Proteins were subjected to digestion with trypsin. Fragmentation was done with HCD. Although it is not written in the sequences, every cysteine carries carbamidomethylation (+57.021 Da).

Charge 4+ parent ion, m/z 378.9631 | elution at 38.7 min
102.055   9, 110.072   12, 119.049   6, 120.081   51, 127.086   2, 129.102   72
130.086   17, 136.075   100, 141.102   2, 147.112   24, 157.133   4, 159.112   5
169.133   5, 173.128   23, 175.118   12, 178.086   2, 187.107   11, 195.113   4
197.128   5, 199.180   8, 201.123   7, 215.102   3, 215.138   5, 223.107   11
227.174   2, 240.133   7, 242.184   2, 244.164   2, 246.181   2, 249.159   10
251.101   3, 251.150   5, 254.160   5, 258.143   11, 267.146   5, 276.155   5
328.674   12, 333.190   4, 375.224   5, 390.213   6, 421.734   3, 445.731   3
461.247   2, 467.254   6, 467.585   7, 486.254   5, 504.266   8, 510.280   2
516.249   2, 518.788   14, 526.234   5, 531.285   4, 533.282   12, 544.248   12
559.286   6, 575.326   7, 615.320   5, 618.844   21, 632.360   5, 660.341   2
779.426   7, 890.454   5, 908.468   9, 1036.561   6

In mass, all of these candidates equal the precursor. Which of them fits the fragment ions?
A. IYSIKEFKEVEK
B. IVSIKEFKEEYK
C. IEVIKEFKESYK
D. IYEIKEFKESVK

A. How many b and y ions match? 13 for A, 2 for B, 2 for C and 4 for D.

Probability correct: 99%
Matched peaks:
136.075: Imm-Y
129.102: y(1)-H2O
120.081: Imm-F
147.112: y(1)
173.128: internal-SI-CO
618.844: y(10)^2+
130.086: y(1)-NH3
518.788: y(8)^2+
223.107: internal-YS-CO
258.143: y(2)-H2O
249.159: a(2)
102.055: Imm-E
908.468: y(7)
504.266: y(4)
779.426: y(6)
201.123: internal-SI
467.585: y(11)^3+ isotope
575.326: y(9)^2+
390.213: y(6)^2+
467.254: y(11)^3+
1036.561: y(8)
375.224: y(3)
890.454: y(7)-H2O
276.155: y(2)
486.254: y(4)-H2O
632.360: y(5)
445.731: y(7)-H2O^2+
251.101: internal-YS
510.280: y(8)-NH3^2+
242.184: internal-IK